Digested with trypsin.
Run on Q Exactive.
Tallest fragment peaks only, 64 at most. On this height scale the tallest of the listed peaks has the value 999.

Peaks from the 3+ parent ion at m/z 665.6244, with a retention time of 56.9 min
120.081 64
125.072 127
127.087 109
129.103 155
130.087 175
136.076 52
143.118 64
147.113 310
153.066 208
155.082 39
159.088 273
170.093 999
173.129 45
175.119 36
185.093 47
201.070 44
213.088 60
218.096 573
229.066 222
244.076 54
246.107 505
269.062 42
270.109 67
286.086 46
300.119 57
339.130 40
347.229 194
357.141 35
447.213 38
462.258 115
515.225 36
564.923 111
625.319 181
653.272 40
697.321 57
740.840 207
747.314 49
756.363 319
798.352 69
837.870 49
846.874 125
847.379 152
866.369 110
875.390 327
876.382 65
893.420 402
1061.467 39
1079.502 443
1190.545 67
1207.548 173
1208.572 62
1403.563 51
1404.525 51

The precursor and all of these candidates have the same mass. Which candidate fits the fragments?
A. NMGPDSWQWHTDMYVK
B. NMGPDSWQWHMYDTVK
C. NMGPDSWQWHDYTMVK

Answer: B, NMGPDSWQWHMYDTVK. Ion types: b and y; matched: 11 for A, 14 for B and 11 for C.

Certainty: 99%
Peak annotations: {"GP-CO internal": 127.09, "y1-H2O": 129.10, "y1-NH3": 130.09, "imm. Y": 136.08, "y1": 147.11, "GP internal": 155.08, "PD-CO internal": 185.09, "PD internal": 213.09, "a2": 218.10, "b2-NH3": 229.07, "GPD internal": 270.11, "b3-NH3": 286.09, "PDS internal": 300.12, "y3": 347.23, "GPDS internal": 357.14, "y7++": 447.21, "y4": 462.26, "y13+++": 564.92, "y5": 625.32, "y10++": 697.32, "y11++": 740.84, "y6": 756.36, "y12++": 798.35, "y13-H2O++": 837.87, "y13++": 846.87, "y13++ iso1": 847.38, "y14++": 875.39, "y7-NH3": 876.38, "y7": 893.42, "y8": 1079.50, "y9-NH3": 1190.55, "y9": 1207.55}